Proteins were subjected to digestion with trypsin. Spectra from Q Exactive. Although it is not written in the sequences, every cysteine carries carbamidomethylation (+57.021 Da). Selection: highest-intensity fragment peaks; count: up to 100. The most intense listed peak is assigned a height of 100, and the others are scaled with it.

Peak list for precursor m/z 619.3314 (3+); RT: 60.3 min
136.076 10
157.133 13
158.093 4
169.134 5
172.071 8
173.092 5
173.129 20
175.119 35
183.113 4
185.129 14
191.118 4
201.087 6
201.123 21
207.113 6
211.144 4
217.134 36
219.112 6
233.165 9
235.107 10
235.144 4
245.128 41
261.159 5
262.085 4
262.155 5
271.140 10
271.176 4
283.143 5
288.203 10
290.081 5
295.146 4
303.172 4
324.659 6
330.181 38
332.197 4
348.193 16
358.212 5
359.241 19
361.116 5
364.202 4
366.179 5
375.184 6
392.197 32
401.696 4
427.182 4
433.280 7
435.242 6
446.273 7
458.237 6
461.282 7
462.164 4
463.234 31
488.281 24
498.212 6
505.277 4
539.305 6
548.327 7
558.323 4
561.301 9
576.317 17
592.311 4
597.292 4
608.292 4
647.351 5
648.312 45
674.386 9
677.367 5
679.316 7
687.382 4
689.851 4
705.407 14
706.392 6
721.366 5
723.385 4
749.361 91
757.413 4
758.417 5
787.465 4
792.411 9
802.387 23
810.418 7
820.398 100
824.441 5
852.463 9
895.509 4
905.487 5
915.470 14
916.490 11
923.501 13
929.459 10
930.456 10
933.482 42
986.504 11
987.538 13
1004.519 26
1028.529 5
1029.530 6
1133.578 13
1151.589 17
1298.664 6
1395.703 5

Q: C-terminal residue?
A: Arginine, i.e. R.

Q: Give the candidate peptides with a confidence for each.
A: LSFLPFFALATCEALR
Conf.: near certain, 99%
Not ruled out: none in contention

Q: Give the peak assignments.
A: internal-AL-CO (157.13), y1-NH3 (158.09), internal-AT (173.09), a2 (173.13), y1 (175.12), b2-H2O (183.11), internal-AL (185.13), internal-FA-CO (191.12), internal-EA (201.09), b2 (201.12), internal-SF-CO (207.11), internal-LP (211.14), internal-PF-CO (217.13), internal-FA (219.11), internal-FL-CO (233.17), internal-SF (235.11), internal-PF (245.13), internal-FL (261.16), internal-TC (262.09), y2-NH3 (271.18), y2 (288.20), internal-CE (290.08), internal-FF (295.15), y5^2 (324.66), b3-H2O (330.18), internal-FAL (332.20), b3 (348.19), internal-FLP (358.21), y3 (359.24), internal-CEA (361.12), y6-H2O^2 (366.18), y6^2 (375.18), internal-PFF (392.20), y7-H2O^2 (401.70), y8-H2O^2 (458.24), internal-ATCE (462.16), internal-PFFA (463.23), y4 (488.28), internal-FLPF (505.28), b5 (558.32), internal-PFFAL (576.32), internal-PFFALA (647.35), y5 (648.31), b6-H2O (687.38), y12-NH3^2 (689.85), y6 (749.36), y7-H2O (802.39), y7 (820.40), b7 (852.46), a8 (895.51), b8-H2O (905.49), y8-H2O (915.47), b8 (923.50), y8 (933.48), y9-H2O (986.50), y9 (1004.52), y10-H2O (1133.58), y10 (1151.59), y11 (1298.66), y12 (1395.70)

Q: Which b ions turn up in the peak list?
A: b2, b3, b5, b7 and b8.